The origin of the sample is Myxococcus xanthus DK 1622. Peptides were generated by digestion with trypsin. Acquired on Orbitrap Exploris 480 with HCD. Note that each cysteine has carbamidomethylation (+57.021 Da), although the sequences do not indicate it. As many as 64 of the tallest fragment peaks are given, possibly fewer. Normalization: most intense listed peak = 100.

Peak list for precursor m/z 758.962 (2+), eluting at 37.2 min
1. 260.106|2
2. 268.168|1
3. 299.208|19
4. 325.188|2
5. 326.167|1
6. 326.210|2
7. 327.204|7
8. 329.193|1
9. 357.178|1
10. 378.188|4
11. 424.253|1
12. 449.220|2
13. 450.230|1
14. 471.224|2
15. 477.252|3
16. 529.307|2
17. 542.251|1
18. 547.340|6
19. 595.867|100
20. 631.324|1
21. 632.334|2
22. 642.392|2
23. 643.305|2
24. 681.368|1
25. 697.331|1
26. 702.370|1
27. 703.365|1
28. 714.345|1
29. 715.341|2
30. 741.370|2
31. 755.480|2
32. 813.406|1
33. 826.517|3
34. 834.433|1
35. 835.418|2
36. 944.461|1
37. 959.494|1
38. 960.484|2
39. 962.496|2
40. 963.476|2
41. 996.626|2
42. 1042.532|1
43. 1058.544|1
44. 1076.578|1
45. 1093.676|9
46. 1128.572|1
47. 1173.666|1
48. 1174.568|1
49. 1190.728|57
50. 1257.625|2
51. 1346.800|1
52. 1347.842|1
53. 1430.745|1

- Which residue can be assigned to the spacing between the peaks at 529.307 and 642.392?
  The separation is 113.085, consistent with leucine or isoleucine (L/I) at residue mass 113.084.

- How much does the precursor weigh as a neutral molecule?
  By the relation M = (m/z − 1.00728) × 2, M is 1515.909 Da.

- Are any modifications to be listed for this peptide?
  No modifications to list.

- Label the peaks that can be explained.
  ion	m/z
y3 +GPR	329.193
y5 +TV	529.307
y6 +L	642.392
y7 +L	755.480
y8 +A	826.517
y10 +GL	996.626
y11 +P	1093.676
y11++	547.340
y12 +P	1190.728
y12++	595.867
y14 +GV	1346.800
b4	327.204
b5 +P	424.253
a4	299.208
int PGL	268.168

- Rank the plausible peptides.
  #1 AVGVPPGLALLTVGPR | 0.99